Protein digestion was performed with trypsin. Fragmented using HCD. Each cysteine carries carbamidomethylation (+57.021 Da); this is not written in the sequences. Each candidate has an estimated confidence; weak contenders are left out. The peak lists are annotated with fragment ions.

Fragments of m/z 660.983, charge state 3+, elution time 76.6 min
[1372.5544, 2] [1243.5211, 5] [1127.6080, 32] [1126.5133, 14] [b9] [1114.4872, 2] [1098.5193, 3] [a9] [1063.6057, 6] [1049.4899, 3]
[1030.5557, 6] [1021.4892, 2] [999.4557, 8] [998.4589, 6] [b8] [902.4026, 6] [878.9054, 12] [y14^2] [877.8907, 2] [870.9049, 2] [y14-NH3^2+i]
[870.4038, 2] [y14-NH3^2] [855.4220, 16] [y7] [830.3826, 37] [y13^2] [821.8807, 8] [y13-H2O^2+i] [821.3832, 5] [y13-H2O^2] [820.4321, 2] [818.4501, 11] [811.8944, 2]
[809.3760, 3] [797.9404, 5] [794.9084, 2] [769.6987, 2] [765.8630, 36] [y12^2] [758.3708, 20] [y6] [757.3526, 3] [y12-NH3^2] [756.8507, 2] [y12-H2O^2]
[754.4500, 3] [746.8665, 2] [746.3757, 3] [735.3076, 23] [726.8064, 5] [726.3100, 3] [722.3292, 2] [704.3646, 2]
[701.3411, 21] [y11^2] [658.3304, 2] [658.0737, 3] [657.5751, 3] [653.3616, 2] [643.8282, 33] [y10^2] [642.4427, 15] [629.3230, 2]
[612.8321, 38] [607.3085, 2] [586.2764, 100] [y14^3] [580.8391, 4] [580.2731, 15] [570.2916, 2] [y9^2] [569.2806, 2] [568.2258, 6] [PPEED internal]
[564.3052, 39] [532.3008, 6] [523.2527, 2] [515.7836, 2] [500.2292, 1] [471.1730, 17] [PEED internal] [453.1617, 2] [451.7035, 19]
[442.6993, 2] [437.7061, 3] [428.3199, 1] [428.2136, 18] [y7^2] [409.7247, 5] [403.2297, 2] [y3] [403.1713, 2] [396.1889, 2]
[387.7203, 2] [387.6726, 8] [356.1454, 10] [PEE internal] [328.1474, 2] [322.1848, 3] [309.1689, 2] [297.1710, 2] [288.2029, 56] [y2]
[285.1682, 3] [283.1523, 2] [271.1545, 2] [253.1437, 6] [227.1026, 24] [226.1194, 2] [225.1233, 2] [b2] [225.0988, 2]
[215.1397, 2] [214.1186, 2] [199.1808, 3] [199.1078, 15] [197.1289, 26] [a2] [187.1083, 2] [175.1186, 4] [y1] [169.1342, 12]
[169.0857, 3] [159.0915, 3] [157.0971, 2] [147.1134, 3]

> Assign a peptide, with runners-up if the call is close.
(pyro)-QLPEEDFRQPPEEDLR
Confidence: almost certain
Runners-up: none found